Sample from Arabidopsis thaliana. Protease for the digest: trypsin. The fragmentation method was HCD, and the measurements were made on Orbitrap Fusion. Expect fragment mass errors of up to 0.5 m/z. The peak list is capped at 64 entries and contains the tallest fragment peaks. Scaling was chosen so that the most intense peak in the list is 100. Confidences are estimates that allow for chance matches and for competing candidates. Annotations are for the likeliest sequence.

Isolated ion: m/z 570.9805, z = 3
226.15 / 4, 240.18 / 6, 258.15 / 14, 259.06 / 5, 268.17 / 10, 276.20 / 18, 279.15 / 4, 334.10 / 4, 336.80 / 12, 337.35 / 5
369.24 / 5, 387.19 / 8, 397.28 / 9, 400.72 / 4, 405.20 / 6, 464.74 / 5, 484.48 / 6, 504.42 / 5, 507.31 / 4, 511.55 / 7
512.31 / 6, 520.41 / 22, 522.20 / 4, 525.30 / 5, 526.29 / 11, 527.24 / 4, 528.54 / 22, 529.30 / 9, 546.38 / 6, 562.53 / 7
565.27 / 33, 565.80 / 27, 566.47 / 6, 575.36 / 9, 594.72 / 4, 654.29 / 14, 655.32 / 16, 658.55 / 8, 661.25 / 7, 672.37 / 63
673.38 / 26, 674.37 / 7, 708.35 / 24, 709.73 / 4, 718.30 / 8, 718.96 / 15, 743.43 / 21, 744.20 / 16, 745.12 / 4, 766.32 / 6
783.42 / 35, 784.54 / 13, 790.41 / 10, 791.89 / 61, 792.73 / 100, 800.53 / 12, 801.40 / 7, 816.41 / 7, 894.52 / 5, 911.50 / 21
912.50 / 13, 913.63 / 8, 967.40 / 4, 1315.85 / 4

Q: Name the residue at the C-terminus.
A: Lysine (K)

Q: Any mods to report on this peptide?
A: Negative.

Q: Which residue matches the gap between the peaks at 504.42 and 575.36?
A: The two peaks differ by 70.94; this matches alanine (A), residue mass 71.04.

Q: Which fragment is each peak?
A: {"y2": 276.20, "y3": 405.20, "y4": 504.42, "y5": 575.36, "y6": 672.37, "y6++": 336.80, "y7": 800.53, "y7++": 400.72, "y8++": 464.74, "y11++": 658.55, "y12++": 708.35, "y13++": 743.43, "y14++": 791.89, "y14+++": 528.54, "b2": 226.15, "b5": 525.30, "b7": 783.42, "b8": 911.50, "y2-H2O": 258.15, "y3-H2O": 387.19, "y6-NH3": 655.32, "b5-H2O": 507.31, "b8-NH3": 894.52, "b9++ or y9-H2O++": 520.41, "p-H2O+++": 565.27, "y6 isotope": 673.38, "b7 isotope": 784.54, "y7 isotope": 801.40, "b8 isotope": 912.50}

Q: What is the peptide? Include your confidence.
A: KPAVEEEKKPAVEEK
ID confidence: almost certain

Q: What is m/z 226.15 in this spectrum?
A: The peak at m/z 226.15 is the ion b2, which here means the first 2 residues (KP), charge 1+.

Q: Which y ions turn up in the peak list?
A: y2, y3, y4, y5, y6, y7, y8, y11, y12, y13 and y14.

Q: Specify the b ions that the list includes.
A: b2, b5, b7 and b8.

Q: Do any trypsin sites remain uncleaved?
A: Missed sites: 1, after K8.